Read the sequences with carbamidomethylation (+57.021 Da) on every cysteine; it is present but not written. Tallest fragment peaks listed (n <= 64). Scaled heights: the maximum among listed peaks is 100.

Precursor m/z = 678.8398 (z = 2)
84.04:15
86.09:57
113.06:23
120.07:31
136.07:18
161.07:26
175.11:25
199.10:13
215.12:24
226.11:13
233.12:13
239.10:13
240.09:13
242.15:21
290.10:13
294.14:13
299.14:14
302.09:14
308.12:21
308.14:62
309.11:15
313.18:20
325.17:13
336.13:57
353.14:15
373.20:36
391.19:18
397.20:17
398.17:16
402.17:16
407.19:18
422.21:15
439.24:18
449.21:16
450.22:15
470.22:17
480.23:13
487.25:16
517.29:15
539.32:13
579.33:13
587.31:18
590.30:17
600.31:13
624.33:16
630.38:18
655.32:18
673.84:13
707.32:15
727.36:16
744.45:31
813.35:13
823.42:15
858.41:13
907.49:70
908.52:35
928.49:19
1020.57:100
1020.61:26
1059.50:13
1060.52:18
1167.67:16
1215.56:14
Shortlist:
1. [+42.0106]-M[+15.9949]FLYNLTLQR - 98%
PTMs: acetylation on the N-terminus and oxidation on M1; Elemental formula: C62H97N15O17S; Calculated monoisotopic mass: 1355.6908 Da; Matched intensity: 15%; Bonds covered: 3 of 9; Protein's organism: Homo sapiens; Measured neutral mass: 1355.665 Da
Peak labels: 422.21: a3; 630.38: y5; 907.49: y7; 1020.57: y8

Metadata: The sample under study is from Homo sapiens. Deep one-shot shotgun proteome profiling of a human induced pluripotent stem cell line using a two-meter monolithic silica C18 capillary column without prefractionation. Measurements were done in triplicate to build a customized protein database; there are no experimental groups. Sample conditions: strain: induced pluripotent stem cell line 606A1, passage 46; material: cell lysate. Digested with trypsin. Which instrument? TripleTOF 5600.